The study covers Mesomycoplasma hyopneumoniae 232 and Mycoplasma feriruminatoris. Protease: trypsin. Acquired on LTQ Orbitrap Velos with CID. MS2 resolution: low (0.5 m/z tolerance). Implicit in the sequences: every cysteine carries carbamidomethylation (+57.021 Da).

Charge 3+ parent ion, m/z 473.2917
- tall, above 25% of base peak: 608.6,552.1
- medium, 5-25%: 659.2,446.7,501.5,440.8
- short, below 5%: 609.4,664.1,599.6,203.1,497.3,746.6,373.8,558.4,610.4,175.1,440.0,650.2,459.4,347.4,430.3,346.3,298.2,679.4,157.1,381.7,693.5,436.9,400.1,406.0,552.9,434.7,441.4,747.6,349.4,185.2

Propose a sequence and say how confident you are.
  TTLTAAISTVLAKK - 0.99

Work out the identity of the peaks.
459.4 = y4 | 558.4 = y5 | 746.6 = y7 | 373.8 = y7++ | 501.5 = y10++ | 552.1 = y11++ | 608.6 = y12++ | 659.2 = y13++ | 203.1 = b2 | 175.1 = a2 | 747.6 = y7 iso1

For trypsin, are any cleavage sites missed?
1: after K13.

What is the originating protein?
Elongation factor Tu (tuf, Q600B6, Mesomycoplasma hyopneumoniae), residues 32 to 45.

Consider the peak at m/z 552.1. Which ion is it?
Ion: y11++. m/z: 552.1. Corresponds to the last 11 residues (TAAISTVLAKK), charge 2+.

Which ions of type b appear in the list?
b2.